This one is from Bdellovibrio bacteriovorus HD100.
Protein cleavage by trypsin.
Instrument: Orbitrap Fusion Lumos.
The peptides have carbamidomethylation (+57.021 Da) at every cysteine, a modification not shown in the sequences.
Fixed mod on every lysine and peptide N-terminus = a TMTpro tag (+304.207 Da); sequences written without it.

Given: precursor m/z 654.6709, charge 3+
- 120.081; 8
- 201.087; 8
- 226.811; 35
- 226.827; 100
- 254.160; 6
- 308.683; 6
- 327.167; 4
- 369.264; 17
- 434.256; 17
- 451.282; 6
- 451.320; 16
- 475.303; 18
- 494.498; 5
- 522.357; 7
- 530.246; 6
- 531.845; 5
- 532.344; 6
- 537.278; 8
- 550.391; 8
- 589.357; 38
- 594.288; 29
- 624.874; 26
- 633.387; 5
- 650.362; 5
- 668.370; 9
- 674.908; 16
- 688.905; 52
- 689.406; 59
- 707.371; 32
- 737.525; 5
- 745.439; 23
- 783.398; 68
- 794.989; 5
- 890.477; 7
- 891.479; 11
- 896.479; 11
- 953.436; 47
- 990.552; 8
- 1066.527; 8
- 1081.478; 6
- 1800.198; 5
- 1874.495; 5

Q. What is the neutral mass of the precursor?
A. Computed: 1960.991 Da. Method: (m/z − 1.00728) × 3.

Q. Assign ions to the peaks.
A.
- y7, 783.398
- b5, 953.436
- b3, 707.371
- b2, 594.288
- b1, 434.256
- y8, 896.479
- int PRPGE, 537.278
- b6, 1066.527
- y5, 530.246
- int PRPGEL, 650.362

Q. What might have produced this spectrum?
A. ECLMDLLPRPGELD [99%]